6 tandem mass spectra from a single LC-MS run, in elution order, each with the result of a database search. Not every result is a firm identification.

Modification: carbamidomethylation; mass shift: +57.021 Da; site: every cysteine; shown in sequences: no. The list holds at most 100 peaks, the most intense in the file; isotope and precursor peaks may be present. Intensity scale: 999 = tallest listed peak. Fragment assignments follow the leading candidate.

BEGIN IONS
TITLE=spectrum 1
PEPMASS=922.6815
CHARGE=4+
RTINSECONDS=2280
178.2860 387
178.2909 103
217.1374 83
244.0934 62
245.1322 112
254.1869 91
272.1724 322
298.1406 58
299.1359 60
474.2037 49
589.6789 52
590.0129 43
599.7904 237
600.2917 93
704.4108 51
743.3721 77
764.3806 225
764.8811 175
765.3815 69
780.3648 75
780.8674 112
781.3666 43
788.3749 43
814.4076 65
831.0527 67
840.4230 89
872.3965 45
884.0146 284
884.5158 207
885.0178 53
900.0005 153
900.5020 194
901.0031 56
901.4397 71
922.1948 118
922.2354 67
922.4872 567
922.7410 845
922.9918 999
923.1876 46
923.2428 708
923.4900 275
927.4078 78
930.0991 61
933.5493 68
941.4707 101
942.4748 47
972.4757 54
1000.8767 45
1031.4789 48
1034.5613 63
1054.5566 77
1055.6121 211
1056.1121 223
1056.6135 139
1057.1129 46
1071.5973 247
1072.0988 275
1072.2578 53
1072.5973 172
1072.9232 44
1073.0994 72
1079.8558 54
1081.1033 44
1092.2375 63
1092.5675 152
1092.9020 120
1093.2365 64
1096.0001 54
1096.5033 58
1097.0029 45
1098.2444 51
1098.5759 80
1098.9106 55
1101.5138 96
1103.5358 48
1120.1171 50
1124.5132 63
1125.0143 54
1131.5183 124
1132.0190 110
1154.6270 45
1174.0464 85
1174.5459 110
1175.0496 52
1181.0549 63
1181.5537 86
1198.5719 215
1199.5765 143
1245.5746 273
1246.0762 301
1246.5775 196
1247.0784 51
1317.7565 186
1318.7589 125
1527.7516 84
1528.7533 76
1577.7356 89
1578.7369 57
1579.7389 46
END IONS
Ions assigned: {"272.1724": "y2", "743.3721": "y6", "814.4076": "y7", "901.4397": "y8", "972.4757": "y9", "1101.5138": "y10", "1198.5719": "y11", "599.7904": "y11++", "1031.4789": "b18++", "1096.0001": "b19++", "1131.5183": "b20++", "1181.0549": "b21++", "1245.5746": "b22++", "298.1406": "int APE", "600.2917": "y11++ isotope", "1096.5033": "b19++ isotope", "1097.0029": "b19++ 2nd isotope", "1132.0190": "b20++ isotope", "1181.5537": "b21++ isotope", "1199.5765": "y11 isotope", "1246.0762": "b22++ isotope", "1246.5775": "b22++ 2nd isotope", "1247.0784": "b22++ 3rd isotope"}
Putative IDs:
1) TPEGQAPEEIIMDQHE(+14.02)EIEAVEPEASAEQVDPR (prob. 0.05)
2) TPEGQAPEEIIMDQHEE(+14.02)IEAVEPEASAEQVDPR (prob. 0.05)
3) TPE(+14.02)GQAPEEIIMDQHEEIEAVEPEASAEQVDPR (prob. 0.05)
4) TPEGQAPE(+14.02)EIIMDQHEEIEAVEPEASAEQVDPR (prob. 0.05)

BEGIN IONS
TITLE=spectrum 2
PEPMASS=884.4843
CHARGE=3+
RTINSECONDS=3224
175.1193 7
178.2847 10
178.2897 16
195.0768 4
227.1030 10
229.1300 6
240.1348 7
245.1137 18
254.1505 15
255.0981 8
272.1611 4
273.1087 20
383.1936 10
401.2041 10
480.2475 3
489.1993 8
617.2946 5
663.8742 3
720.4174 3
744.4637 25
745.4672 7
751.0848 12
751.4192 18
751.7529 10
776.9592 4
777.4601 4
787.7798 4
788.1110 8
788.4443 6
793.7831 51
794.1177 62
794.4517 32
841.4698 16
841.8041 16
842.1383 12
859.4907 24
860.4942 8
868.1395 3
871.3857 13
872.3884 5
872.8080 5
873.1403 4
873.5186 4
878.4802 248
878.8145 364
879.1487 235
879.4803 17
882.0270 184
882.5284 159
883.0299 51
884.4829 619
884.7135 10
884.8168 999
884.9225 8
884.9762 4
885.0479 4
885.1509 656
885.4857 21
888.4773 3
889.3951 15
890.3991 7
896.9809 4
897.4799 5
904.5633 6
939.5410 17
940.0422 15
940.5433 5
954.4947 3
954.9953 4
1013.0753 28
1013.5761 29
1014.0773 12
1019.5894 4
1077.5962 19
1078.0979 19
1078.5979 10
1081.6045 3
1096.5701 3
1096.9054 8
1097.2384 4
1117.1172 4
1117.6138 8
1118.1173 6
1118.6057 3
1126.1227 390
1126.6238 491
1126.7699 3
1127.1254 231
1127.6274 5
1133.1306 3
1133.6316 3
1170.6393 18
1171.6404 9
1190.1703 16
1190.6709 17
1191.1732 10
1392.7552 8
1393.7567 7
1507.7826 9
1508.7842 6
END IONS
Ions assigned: {"175.1193": "y1", "744.4637": "y6", "859.4907": "y7", "1170.6393": "y10", "663.8742": "y11++", "720.4174": "y12++", "776.9592": "y13++", "882.0270": "y15++", "939.5410": "y16++", "1013.0753": "y17++", "1077.5962": "y18++", "1126.1227": "y19++", "751.0848": "y19+++", "1190.1703": "y20++", "793.7831": "y20+++", "273.1087": "b2", "401.2041": "b3", "889.3951": "b7", "896.9809": "b15++", "954.4947": "b16++", "873.5186": "y15-NH3++", "1117.1172": "y19-H2O++", "1117.6138": "y19-NH3++", "255.0981": "b2-H2O", "383.1936": "b3-H2O", "480.2475": "b4-H2O", "871.3857": "b7-H2O", "245.1137": "a2", "878.4802": "precursor-H2O+++", "884.4829": "precursor+++", "227.1030": "int PE", "489.1993": "int PEFD", "745.4672": "y6 isotope", "751.4192": "y19+++ isotope", "751.7529": "y19+++ 2nd isotope", "777.4601": "y13++ isotope", "794.1177": "y20+++ isotope", "794.4517": "y20+++ 2nd isotope", "860.4942": "y7 isotope", "872.3884": "b7-H2O isotope", "878.8145": "precursor-H2O+++ isotope", "879.1487": "precursor-H2O+++ 2nd isotope", "879.4803": "precursor-H2O+++ 3rd isotope", "882.5284": "y15++ isotope", "883.0299": "y15++ 2nd isotope", "884.8168": "precursor+++ isotope", "890.3991": "b7 isotope", "897.4799": "b15++ isotope", "940.0422": "y16++ isotope", "940.5433": "y16++ 2nd isotope", "954.9953": "b16++ isotope", "1013.5761": "y17++ isotope", "1014.0773": "y17++ 2nd isotope", "1078.0979": "y18++ isotope", "1078.5979": "y18++ 2nd isotope", "1118.1173": "y19-NH3++ isotope", "1126.6238": "y19++ isotope", "1127.1254": "y19++ 2nd isotope", "1127.6274": "y19++ 3rd isotope", "1171.6404": "y10 isotope", "1190.6709": "y20++ isotope", "1191.1732": "y20++ 2nd isotope"}
Putative IDs:
1) E(+14.02)EKPEFDPILLRPVDDLE(+14.02)LTVR (prob. 0.20)
2) EE(+14.02)KPEFDPILLRPVDDLE(+14.02)LTVR (prob. 0.20)

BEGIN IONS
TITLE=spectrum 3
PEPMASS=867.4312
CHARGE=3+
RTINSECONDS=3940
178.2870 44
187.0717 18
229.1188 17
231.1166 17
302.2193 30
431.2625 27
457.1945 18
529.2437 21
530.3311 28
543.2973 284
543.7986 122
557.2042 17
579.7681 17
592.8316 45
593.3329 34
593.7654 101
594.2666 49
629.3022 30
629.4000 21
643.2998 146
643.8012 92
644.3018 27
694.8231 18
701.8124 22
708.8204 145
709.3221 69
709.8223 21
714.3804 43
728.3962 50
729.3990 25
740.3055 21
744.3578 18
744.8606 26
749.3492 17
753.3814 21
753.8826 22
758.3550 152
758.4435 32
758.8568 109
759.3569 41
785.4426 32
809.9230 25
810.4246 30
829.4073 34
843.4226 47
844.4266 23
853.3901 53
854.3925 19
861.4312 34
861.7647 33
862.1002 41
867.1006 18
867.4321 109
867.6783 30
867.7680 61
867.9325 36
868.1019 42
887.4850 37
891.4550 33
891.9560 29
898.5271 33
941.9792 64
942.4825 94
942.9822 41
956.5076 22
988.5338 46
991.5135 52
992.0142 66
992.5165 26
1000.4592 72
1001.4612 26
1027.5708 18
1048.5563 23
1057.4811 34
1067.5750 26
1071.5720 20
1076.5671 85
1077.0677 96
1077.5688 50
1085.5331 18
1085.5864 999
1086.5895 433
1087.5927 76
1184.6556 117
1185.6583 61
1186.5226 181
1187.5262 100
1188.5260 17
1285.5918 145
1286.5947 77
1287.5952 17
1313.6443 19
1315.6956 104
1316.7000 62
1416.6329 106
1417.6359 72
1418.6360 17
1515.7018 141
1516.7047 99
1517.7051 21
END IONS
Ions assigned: {"431.2625": "y3", "530.3311": "y4", "629.4000": "y5", "758.4435": "y6", "887.4850": "y7", "988.5338": "y8", "1085.5864": "y9", "543.2973": "y9++", "1184.6556": "y10", "592.8316": "y10++", "1315.6956": "y11", "740.3055": "b6", "853.3901": "b7", "1000.4592": "b8", "1057.4811": "b9", "529.2437": "b9++", "1186.5226": "b10", "593.7654": "b10++", "1285.5918": "b11", "643.2998": "b11++", "1416.6329": "b12", "708.8204": "b12++", "1515.7018": "b13", "758.3550": "b13++", "1067.5750": "y9-H2O", "749.3492": "b13-H2O++", "861.4312": "precursor-H2O+++", "867.4321": "precursor+++", "187.0717": "int GE", "229.1188": "int DL", "231.1166": "int VM", "457.1945": "int PTEE", "543.7986": "y9++ isotope", "593.3329": "y10++ isotope", "594.2666": "b10++ isotope", "643.8012": "b11++ isotope", "644.3018": "b11++ 2nd isotope", "709.3221": "b12++ isotope", "709.8223": "b12++ 2nd isotope", "758.8568": "b13++ isotope", "759.3569": "b13++ 2nd isotope", "854.3925": "b7 isotope", "861.7647": "precursor-H2O+++ isotope", "862.1002": "precursor-H2O+++ 2nd isotope", "867.7680": "precursor+++ isotope", "868.1019": "precursor+++ 2nd isotope", "1001.4612": "b8 isotope", "1086.5895": "y9 isotope", "1087.5927": "y9 2nd isotope", "1185.6583": "y10 isotope", "1187.5262": "b10 isotope", "1188.5260": "b10 2nd isotope", "1286.5947": "b11 isotope", "1287.5952": "b11 2nd isotope", "1316.7000": "y11 isotope", "1417.6359": "b12 isotope", "1418.6360": "b12 2nd isotope", "1516.7047": "b13 isotope", "1517.7051": "b13 2nd isotope"}
Putative IDs:
1) LHNMEDLFGEVMVPTEEVVE(+14.02)IR (prob. 0.85)
Mods: methylation on E20
Precursor error: +2.1 ppm
Backbone bonds with an ion: 14 of 21
Protein: Transcription termination/antitermination protein NusG (nusG, P0AFG1)
Residues: 32-53
Residues whose order the peaks leave open: L1-D6, E20-R22

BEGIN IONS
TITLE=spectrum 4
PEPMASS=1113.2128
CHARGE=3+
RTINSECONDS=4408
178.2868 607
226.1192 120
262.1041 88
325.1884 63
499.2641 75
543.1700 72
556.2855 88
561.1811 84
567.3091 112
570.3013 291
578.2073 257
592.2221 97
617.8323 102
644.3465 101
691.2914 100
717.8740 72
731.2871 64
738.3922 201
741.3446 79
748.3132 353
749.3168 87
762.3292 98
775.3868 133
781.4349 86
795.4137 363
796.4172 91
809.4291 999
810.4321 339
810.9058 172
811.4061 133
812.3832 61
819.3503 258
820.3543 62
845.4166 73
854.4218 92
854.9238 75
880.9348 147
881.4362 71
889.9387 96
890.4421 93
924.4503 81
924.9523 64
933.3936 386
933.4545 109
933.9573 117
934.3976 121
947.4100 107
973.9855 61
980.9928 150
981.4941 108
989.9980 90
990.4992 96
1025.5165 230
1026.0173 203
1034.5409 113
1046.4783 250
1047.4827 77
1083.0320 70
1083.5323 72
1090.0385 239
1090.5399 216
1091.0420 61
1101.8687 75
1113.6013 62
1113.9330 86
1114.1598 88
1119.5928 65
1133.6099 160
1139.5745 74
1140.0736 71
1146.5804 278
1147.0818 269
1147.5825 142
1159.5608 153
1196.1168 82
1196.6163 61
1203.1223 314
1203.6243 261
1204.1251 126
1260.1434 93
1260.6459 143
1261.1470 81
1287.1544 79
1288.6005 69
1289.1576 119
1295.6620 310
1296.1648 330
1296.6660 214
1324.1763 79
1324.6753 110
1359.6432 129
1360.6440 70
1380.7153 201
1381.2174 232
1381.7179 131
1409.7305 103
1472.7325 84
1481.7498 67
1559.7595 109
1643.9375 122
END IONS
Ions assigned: {"262.1041": "y2", "578.2073": "y6", "691.2914": "y7", "748.3132": "y8", "819.3503": "y9", "933.3936": "y10", "1046.4783": "y11", "1159.5608": "y12", "1288.6005": "y13", "1359.6432": "y14", "1472.7325": "y15", "1559.7595": "y16", "499.2641": "b5", "570.3013": "b6", "738.3922": "b8", "809.4291": "b9", "1034.5409": "b11", "1133.6099": "b12", "567.3091": "b12++", "617.8323": "b13++", "717.8740": "b15++", "775.3868": "b16++", "810.9058": "b17++", "854.4218": "b18++", "889.9387": "b19++", "933.4545": "b20++", "989.9980": "b21++", "1025.5165": "b22++", "1090.0385": "b23++", "1146.5804": "b24++", "1203.1223": "b25++", "1260.1434": "b26++", "1295.6620": "b27++", "1324.1763": "b28++", "1380.7153": "b29++", "561.1811": "y6-NH3", "731.2871": "y8-NH3", "644.3465": "b14-H2O++", "845.4166": "b18-H2O++", "880.9348": "b19-H2O++", "924.4503": "b20-H2O++", "980.9928": "b21-H2O++", "1287.1544": "b27-NH3++", "781.4349": "a9", "226.1192": "int PQ", "325.1884": "int PQV", "749.3168": "y8 isotope", "810.4321": "b9 isotope", "811.4061": "b17++ isotope", "820.3543": "y9 isotope", "854.9238": "b18++ isotope", "881.4362": "b19-H2O++ isotope", "890.4421": "b19++ isotope", "924.9523": "b20-H2O++ isotope", "933.9573": "b20++ isotope", "934.3976": "y10 isotope", "981.4941": "b21-H2O++ isotope", "990.4992": "b21++ isotope", "1026.0173": "b22++ isotope", "1047.4827": "y11 isotope", "1090.5399": "b23++ isotope", "1091.0420": "b23++ 2nd isotope", "1147.0818": "b24++ isotope", "1147.5825": "b24++ 2nd isotope", "1203.6243": "b25++ isotope", "1204.1251": "b25++ 2nd isotope", "1260.6459": "b26++ isotope", "1261.1470": "b26++ 2nd isotope", "1296.1648": "b27++ isotope", "1296.6660": "b27++ 2nd isotope", "1324.6753": "b28++ isotope", "1360.6440": "y14 isotope", "1381.2174": "b29++ isotope", "1381.7179": "b29++ 2nd isotope"}
Putative IDs:
1) RAAGE(+14.02)APAAPQVTAEDASASLAELLNAGLGGSDNE (prob. 0.60)
2) R(+14.02)AAGEAPAAPQVTAEDASASLAELLNAGLGGSDNE (prob. 0.30)
Protein: DNA-directed RNA polymerase subunit beta' (rpoC, P0A8T8)
Residues: 1373-1407

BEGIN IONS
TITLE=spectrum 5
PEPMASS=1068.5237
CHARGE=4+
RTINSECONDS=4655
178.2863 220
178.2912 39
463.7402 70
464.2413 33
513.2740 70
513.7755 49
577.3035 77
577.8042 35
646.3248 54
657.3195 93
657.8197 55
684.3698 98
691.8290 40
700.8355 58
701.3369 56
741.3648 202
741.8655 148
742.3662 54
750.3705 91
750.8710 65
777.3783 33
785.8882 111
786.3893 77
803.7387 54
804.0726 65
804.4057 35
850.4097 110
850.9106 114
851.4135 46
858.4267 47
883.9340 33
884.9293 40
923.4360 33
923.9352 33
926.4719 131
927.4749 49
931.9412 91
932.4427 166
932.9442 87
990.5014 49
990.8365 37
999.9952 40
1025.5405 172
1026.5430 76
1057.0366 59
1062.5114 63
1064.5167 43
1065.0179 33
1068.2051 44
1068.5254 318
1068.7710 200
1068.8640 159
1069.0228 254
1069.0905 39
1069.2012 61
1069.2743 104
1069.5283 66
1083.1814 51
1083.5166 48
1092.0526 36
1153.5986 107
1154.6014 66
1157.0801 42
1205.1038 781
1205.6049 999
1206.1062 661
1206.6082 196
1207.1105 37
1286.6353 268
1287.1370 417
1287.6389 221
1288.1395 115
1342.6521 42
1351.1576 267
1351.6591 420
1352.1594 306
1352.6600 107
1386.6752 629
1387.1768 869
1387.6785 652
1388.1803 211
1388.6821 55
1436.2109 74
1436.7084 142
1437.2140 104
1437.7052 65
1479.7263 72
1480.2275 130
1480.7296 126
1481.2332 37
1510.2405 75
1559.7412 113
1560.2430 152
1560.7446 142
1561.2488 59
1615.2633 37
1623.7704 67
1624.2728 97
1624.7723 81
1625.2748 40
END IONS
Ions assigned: {"999.9952": "y16++", "1092.0526": "y18++", "1205.1038": "y20++", "803.7387": "y20+++", "1286.6353": "y21++", "1351.1576": "y22++", "1386.6752": "y23++", "1436.2109": "y24++", "1479.7263": "y25++", "1559.7412": "y26++", "1623.7704": "y27++", "684.3698": "b6", "926.4719": "b8", "463.7402": "b8++", "1025.5405": "b9", "513.2740": "b9++", "1153.5986": "b10", "577.3035": "b10++", "657.3195": "b11++", "700.8355": "b12++", "750.3705": "b13++", "785.8882": "b14++", "850.4097": "b15++", "931.9412": "b16++", "1342.6521": "b34+++", "1615.2633": "y27-NH3++", "691.8290": "b12-H2O++", "741.3648": "b13-H2O++", "777.3783": "b14-NH3++", "923.4360": "b16-NH3++", "1068.5254": "precursor++++", "464.2413": "b8++ isotope", "513.7755": "b9++ isotope", "577.8042": "b10++ isotope", "657.8197": "b11++ isotope", "701.3369": "b12++ isotope", "741.8655": "b13-H2O++ isotope", "742.3662": "b13-H2O++ 2nd isotope", "750.8710": "b13++ isotope", "786.3893": "b14++ isotope", "804.0726": "y20+++ isotope", "804.4057": "y20+++ 2nd isotope", "850.9106": "b15++ isotope", "851.4135": "b15++ 2nd isotope", "923.9352": "b16-NH3++ isotope", "927.4749": "b8 isotope", "932.4427": "b16++ isotope", "932.9442": "b16++ 2nd isotope", "1026.5430": "b9 isotope", "1068.7710": "precursor++++ isotope", "1069.0228": "precursor++++ 2nd isotope", "1069.2743": "precursor++++ 3rd isotope", "1154.6014": "b10 isotope", "1205.6049": "y20++ isotope", "1206.1062": "y20++ 2nd isotope", "1206.6082": "y20++ 3rd isotope", "1287.1370": "y21++ isotope", "1287.6389": "y21++ 2nd isotope", "1288.1395": "y21++ 3rd isotope", "1351.6591": "y22++ isotope", "1352.1594": "y22++ 2nd isotope", "1352.6600": "y22++ 3rd isotope", "1387.1768": "y23++ isotope", "1387.6785": "y23++ 2nd isotope", "1388.1803": "y23++ 3rd isotope", "1436.7084": "y24++ isotope", "1437.2140": "y24++ 2nd isotope", "1437.7052": "y24++ 3rd isotope", "1480.2275": "y25++ isotope", "1480.7296": "y25++ 2nd isotope", "1481.2332": "y25++ 3rd isotope", "1560.2430": "y26++ isotope", "1560.7446": "y26++ 2nd isotope", "1561.2488": "y26++ 3rd isotope", "1624.2728": "y27++ isotope", "1624.7723": "y27++ 2nd isotope", "1625.2748": "y27++ 3rd isotope"}
Putative IDs:
1) RIEDGINQVQCSVAEYPEAITYLLEQYDRVE(+14.02)AEEAR (prob. 0.25)
2) RIEDGINQVQCSVAEYPEAITYLLEQYDRVEAE(+14.02)EAR (prob. 0.25)
3) RIEDGINQVQCSVAEYPEAITYLLEQYDRVEAEE(+14.02)AR (prob. 0.25)
4) RIEDGINQVQCSVAEYPEAITYLLEQYDR(+14.02)VEAEEAR (prob. 0.10)
Protein: RNA polymerase sigma factor RpoD (rpoD, P00579)
Residues: 122-157

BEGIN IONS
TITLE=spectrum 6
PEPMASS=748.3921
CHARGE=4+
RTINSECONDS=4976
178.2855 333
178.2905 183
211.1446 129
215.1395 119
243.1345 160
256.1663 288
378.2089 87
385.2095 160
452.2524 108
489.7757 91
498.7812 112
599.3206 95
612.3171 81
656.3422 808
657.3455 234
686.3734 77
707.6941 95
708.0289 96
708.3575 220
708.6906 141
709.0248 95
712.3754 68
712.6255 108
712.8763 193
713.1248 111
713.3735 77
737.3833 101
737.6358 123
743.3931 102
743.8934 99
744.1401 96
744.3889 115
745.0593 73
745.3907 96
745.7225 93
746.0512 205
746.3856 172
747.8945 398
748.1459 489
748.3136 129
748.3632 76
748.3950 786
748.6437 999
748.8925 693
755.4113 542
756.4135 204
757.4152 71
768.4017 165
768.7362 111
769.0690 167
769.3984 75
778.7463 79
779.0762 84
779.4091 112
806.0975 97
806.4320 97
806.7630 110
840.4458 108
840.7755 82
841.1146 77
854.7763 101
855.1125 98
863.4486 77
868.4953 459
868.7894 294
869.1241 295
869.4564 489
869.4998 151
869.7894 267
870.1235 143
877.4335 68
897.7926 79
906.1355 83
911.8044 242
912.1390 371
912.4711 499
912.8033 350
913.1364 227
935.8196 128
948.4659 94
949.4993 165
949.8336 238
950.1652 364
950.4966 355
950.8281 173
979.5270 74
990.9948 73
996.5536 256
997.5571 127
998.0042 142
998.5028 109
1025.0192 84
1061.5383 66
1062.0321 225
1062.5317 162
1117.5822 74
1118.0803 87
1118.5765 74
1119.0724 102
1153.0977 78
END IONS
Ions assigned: {"452.2524": "y4", "599.3206": "y5", "656.3422": "y6", "755.4113": "y7", "378.2089": "y7++", "868.4953": "y8", "996.5536": "y9", "498.7812": "y9++", "1153.0977": "y22++", "840.4458": "y24+++", "712.8763": "y27++++", "256.1663": "b3", "385.2095": "b4", "686.3734": "b7", "948.4659": "b19++", "998.0042": "b20++", "1062.0321": "b21++", "979.5270": "y9-NH3", "489.7757": "y9-H2O++", "744.1401": "precursor-NH3++++", "748.3950": "precursor++++", "215.1395": "int TL", "243.1345": "int LE", "657.3455": "y6 isotope", "713.1248": "y27++++ isotope", "713.3735": "y27++++ 2nd isotope", "744.3889": "precursor-NH3++++ isotope", "748.6437": "precursor++++ isotope", "748.8925": "precursor++++ 2nd isotope", "756.4135": "y7 isotope", "757.4152": "y7 2nd isotope", "840.7755": "y24+++ isotope", "841.1146": "y24+++ 2nd isotope", "997.5571": "y9 isotope", "998.5028": "b20++ isotope", "1062.5317": "b21++ isotope"}
Putative IDs:
1) AALESTLAAITESLKEGDAVQLVGFGTFK + an aluminium ion in place of three protons (+23.958 Da) (site open) (prob. 0.40)

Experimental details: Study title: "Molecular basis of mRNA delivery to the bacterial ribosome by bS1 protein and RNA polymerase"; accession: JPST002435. Origin (species): Escherichia coli. Proteolysis was carried out with trypsin. Spectra were acquired by HCD fragmentation; the instrument was Orbitrap Fusion Lumos.